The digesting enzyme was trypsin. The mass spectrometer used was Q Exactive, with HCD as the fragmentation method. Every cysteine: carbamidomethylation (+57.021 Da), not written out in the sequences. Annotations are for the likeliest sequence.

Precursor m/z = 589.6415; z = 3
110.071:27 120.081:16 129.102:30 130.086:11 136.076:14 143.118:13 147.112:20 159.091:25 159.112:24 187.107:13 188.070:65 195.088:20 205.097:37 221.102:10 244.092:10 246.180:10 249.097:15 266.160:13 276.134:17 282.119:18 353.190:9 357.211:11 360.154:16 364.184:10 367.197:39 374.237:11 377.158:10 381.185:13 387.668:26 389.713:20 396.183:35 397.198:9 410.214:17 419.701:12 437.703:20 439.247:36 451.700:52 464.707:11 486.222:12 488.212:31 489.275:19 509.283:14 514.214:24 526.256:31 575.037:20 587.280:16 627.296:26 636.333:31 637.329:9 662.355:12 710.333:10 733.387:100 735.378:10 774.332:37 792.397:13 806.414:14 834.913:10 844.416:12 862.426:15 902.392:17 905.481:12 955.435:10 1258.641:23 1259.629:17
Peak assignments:
m/z 733.387: y6
m/z 367.197: y6++
m/z 488.212: PFDQ internal
m/z 636.333: y5
m/z 129.102: y1-H2O
m/z 110.071: H immonium
m/z 159.112: a2
m/z 147.112: y1
m/z 282.119: SGH internal
m/z 410.214: SGHK internal
m/z 360.154: PFD internal
m/z 120.081: F immonium
m/z 587.280: PFDQV internal
m/z 862.426: y7
m/z 509.283: b5
m/z 187.107: b2
m/z 792.397: b8
m/z 381.185: b4
m/z 844.416: y7-H2O
m/z 905.481: b9
m/z 374.237: y3
m/z 130.086: y1-NH3
m/z 357.211: y3-NH3
m/z 246.180: y2
m/z 735.378: b7
m/z 353.190: a4
Call: VSGHKPEGIEPFDQVK
Confidence in the match: 0.99
Calculated monoisotopic mass: 1765.8999 Da | Precursor mass error: +1.6 ppm | Intensity explained: 41% | Backbone bonds with an ion: 11 of 15 | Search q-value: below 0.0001 | Residues whose order the peaks leave open: V1-S2, G3-H4, P6-E7, F12-D13